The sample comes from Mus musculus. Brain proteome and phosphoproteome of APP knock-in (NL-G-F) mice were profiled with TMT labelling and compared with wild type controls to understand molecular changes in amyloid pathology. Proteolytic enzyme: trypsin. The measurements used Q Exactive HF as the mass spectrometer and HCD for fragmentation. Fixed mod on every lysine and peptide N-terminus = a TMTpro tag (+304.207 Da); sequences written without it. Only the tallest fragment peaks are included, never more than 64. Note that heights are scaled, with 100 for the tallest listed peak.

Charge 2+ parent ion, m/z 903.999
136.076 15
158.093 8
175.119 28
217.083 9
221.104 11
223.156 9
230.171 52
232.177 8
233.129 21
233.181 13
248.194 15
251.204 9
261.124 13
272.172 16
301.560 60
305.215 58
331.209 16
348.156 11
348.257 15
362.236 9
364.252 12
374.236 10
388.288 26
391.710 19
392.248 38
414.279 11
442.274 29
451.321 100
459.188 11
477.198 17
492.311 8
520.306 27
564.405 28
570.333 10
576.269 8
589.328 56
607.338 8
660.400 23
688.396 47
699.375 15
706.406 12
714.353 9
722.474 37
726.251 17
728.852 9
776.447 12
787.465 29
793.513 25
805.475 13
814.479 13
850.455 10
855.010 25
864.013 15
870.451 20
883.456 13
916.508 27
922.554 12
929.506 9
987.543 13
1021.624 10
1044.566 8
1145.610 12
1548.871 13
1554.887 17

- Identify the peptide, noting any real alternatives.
  SQS[Phospho]VVEAGTLK
Estimated confidence: 99%
Runners-up: nothing close

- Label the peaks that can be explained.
  451.32 is y1; 564.41 is y2; 722.47 is y4; 793.51 is y5; 922.55 is y6; 1021.62 is y7; 392.25 is b1; 520.31 is b2; 699.38 is y10-H2O^2+; 589.33 is b3-H3PO4; 688.40 is b4-H3PO4; 787.47 is b5-H3PO4; 916.51 is b6-H3PO4; 987.54 is b7-H3PO4; 1044.57 is b8-H3PO4; 1145.61 is b9-H3PO4; 364.25 is a1; 492.31 is a2; 855.01 is precursor-H3PO4^2+; 305.22 is intact tag

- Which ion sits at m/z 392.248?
  For m/z 392.248, the assignment is b1: the first residue (S), charge 1+.

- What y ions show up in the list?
  y1, y2, y4, y5, y6 and y7.

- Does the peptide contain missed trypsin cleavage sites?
  None were missed.